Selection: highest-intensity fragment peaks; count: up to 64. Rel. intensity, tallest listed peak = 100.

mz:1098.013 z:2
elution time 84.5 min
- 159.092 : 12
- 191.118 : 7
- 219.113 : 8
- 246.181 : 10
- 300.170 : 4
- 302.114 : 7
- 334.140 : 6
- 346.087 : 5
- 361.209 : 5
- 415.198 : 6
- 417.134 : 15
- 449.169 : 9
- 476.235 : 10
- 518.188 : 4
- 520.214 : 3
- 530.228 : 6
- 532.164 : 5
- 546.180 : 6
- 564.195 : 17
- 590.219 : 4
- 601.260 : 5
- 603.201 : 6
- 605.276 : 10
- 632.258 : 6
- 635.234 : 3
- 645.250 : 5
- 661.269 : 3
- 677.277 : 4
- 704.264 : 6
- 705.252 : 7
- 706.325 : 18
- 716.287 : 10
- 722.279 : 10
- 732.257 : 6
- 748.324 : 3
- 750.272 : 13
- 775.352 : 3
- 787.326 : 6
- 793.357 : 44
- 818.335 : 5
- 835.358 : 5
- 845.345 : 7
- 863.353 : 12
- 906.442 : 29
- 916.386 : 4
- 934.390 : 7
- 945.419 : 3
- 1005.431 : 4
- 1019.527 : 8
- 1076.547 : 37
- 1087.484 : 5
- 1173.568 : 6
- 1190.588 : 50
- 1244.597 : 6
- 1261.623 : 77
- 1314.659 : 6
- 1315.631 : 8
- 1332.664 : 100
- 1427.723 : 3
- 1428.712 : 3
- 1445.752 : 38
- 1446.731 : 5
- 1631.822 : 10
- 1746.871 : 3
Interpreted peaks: 246.18 y2 | 361.21 y3 | 476.24 y4 | 605.28 y5 | 706.33 y6 | 793.36 y7 | 906.44 y8 | 1019.53 y9 | 1076.55 y10 | 1190.59 y11 | 1261.62 y12 | 1332.66 y13 | 1445.75 y14 | 1631.82 y15 | 219.11 b2 | 334.14 b3 | 449.17 b4 | 564.20 b5 | 750.27 b6 | 863.35 b7 | 934.39 b8 | 1005.43 b9 | 775.35 y7-H2O | 1173.57 y11-NH3 | 1244.60 y12-NH3 | 1314.66 y13-H2O | 1315.63 y13-NH3 | 1428.71 y14-NH3 | 546.18 b5-H2O | 732.26 b6-H2O | 845.35 b7-H2O | 916.39 b8-H2O | 191.12 a2 | 722.28 a6 | 835.36 a7 | 300.17 internal WL | 302.11 internal DW | 346.09 internal DDD | 415.20 internal DWL | 530.23 internal DDWL | 532.16 internal DDDW | 159.09 imm. W
ID: FADDDWLAANGLLSTEDDVK (99%)
Modified residues: none
Theoretical neutral mass: 2194.0066 Da
Bonds covered: 17 of 19
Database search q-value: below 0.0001
Protein: Cystathionine beta-synthase (SMACR_09602, A0A8S8ZJL7)
Position in protein: 328-347
Species: Sordaria macrospora
Observed mass: 2194.011 Da
Order not shown by the fragments: F1-A2, V19-K20

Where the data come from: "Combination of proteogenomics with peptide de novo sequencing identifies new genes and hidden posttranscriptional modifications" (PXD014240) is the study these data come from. Taxon: Sordaria macrospora. Sample details: strain: R19027 (wild type); genotype: wild type; genome: PRJNA391581; material: mycelium; time: 7 days; medium: BMM liquid medium; method: trypsin digestion, pH 8. Proteins were proteolysed with trypsin.